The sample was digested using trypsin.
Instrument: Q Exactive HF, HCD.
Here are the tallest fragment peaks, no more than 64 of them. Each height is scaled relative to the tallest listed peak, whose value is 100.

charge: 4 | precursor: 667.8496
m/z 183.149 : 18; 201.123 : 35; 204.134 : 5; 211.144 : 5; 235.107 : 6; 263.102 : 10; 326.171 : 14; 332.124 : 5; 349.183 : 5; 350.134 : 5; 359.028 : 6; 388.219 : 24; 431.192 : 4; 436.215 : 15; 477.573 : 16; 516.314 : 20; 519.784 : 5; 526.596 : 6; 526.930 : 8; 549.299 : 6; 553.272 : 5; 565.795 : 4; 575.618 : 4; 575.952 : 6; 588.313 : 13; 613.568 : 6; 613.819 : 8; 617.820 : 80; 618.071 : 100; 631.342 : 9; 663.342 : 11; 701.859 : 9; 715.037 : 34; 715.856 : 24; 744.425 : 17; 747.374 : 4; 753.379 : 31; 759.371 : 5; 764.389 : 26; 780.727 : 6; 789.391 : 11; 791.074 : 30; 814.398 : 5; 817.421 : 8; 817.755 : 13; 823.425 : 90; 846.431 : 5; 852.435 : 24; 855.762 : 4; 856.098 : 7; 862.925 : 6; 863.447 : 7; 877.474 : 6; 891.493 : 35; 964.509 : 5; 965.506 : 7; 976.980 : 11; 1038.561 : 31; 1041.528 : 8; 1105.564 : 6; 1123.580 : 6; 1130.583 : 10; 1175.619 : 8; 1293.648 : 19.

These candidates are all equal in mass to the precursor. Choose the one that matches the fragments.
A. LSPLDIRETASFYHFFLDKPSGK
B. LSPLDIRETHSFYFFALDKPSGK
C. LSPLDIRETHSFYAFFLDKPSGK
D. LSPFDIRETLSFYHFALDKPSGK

A (LSPLDIRETASFYHFFLDKPSGK). The number of matched b and y ions is 16 for A, 11 for B, 14 for C and 9 for D.

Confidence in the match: 99%
Labelled peaks:
- internal PL-CO, 183.15
- b2+, 201.12
- y2+, 204.13
- internal PL, 211.14
- internal SF, 235.11
- internal PLD, 326.17
- y4+, 388.22
- y5+, 516.31
- y9++, 519.78
- y10++, 588.31
- y21++++, 617.82
- y21++++ isotope, 618.07
- y6+, 631.34
- prec-H2O++++, 663.34
- y18+++, 715.04
- y7+, 744.43
- y19+++, 753.38
- y20+++, 791.07
- y21+++, 823.43
- y22+++, 852.44
- y8+, 891.49
- y9+, 1038.56
- y10+, 1175.62